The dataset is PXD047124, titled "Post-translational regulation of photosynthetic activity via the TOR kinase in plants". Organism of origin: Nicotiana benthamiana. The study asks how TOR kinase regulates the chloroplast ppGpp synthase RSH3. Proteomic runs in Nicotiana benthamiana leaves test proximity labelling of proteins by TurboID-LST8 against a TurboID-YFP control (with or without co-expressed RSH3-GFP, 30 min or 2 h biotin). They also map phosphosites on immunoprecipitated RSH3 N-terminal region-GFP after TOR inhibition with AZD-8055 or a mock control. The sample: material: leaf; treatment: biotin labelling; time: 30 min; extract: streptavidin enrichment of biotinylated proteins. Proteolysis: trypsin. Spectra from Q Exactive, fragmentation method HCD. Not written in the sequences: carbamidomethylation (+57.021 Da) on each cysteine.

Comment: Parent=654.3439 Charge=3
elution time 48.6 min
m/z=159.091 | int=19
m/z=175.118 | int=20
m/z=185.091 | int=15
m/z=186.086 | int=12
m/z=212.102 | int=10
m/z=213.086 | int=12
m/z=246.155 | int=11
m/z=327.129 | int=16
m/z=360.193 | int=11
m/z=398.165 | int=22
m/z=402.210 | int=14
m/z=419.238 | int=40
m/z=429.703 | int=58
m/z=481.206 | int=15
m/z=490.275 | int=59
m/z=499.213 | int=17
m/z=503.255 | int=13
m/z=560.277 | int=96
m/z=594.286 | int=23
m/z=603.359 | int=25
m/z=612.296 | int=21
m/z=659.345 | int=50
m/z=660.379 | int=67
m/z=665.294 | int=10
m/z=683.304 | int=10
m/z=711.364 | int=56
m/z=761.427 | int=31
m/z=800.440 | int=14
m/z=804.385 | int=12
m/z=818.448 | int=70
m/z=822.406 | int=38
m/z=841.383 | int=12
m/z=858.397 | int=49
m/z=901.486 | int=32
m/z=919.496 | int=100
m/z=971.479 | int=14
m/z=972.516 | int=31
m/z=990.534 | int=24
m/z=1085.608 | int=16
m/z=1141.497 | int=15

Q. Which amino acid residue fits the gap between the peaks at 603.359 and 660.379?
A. The separation is 57.020, consistent with glycine (G) at residue mass 57.021.

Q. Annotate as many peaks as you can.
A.
* 919.496 = y9+
* 818.448 = y8+
* 660.379 = y6+
* 490.275 = y4+
* 711.364 = b7+
* 858.397 = b8+
* 419.238 = y3+
* 901.486 = y9-H2O+
* 761.427 = y7+
* 972.516 = y10-H2O+
* 603.359 = y5+
* 990.534 = y10+
* 594.286 = b6-H2O+
* 398.165 = b4+
* 612.296 = b6+
* 175.118 = y1+
* 499.213 = b5+
* 1085.608 = y11-H2O+
* 327.129 = b3+
* 481.206 = b5-H2O+
* 185.091 = a2+
* 402.210 = y3-NH3+
* 800.440 = y8-H2O+
* 971.479 = b9+
* 213.086 = b2+
* 186.086 = int(NA)
* 360.193 = int(IVM(ox))
* 212.102 = int(PN)

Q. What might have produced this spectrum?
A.
* DPNATIVM(ox)LATGTGIAPFR, probability 99%

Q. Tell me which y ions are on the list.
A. y1, y3, y4, y5, y6, y7, y8, y9 and y10.

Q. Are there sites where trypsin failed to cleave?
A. No, none.